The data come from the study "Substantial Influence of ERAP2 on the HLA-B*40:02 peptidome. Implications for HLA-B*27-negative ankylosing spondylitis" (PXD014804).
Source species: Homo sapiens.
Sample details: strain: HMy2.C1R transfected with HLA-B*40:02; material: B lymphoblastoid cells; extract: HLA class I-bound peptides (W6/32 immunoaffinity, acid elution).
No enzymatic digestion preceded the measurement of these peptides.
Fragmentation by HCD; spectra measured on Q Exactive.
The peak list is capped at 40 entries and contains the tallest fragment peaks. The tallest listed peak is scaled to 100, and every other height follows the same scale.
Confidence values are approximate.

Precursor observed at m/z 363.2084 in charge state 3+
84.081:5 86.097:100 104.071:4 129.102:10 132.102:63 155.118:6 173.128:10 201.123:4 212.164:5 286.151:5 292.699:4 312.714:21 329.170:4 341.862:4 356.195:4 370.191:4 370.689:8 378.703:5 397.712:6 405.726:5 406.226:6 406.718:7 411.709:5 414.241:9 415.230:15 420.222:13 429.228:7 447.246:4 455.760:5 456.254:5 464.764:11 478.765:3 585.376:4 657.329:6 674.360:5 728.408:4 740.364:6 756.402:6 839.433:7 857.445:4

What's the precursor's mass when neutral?
A neutral mass of 1086.603 Da follows from (m/z − 1.00728) × 3.

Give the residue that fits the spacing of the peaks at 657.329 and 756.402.
The peaks are 99.073 apart, matching valine (V) with residue mass 99.068.

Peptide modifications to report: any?
No, nothing to report.

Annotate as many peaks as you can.
y1+ at 132.102, y6+ at 674.360, b2+ at 286.151, b3+ at 414.241, b5+ at 657.329, b5++ at 329.170, b6+ at 756.402, b6++ at 378.703, b7+ at 857.445, b7++ at 429.228, b8++ at 478.765, b6-NH3++ at 370.191, b7-H2O+ at 839.433, b7-H2O++ at 420.222, a6+ at 728.408, internal VT-CO at 173.128, internal VT at 201.123, immonium K-NH3 at 84.081, immonium L/I at 86.097

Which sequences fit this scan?
REKENVTVL 99%